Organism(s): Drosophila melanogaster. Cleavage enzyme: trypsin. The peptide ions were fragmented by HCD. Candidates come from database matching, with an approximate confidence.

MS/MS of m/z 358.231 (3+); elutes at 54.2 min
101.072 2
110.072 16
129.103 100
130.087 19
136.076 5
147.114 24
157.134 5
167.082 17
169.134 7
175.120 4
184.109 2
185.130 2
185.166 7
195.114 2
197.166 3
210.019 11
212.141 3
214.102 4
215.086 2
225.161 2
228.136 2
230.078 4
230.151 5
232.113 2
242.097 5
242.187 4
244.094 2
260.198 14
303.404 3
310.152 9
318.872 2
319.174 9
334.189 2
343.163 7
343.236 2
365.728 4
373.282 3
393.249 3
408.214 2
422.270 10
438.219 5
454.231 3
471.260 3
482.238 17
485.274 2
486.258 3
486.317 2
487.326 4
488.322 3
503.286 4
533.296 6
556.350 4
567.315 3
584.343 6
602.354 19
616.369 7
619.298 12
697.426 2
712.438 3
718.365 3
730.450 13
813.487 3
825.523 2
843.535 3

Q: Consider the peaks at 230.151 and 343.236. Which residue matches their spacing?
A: Here the gap is 113.085, a match for leucine or isoleucine (L/I) with its residue mass of 113.084.

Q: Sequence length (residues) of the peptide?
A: Length: 9 residues.

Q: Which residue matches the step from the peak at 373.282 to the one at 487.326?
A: Gap: 114.044 | Match: asparagine (N) | Residue mass: 114.043

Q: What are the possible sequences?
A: TKLKDNLIK
Estimated confidence: firm

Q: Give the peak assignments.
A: {"y1-H2O": 129.103, "y1": 147.114, "y5": 602.354, "y1-NH3": 130.087, "y2": 260.198, "y6": 730.450, "y7²⁺": 422.270, "int. DNL": 343.163, "y5-H2O": 584.343, "b2": 230.151, "y4": 487.326, "y2-H2O": 242.187, "y6²⁺": 365.728, "y6-H2O": 712.438, "b2-H2O": 212.141, "b7": 813.487, "int. LKDN": 471.260, "y3": 373.282, "y7": 843.535, "y8²⁺": 486.317, "b3": 343.236, "y7-H2O": 825.523}
Probably co-isolated: QMPVHYGSR (3+), giving y1 175.120, y3 319.174, y4 482.238, y5 619.298, y6 718.365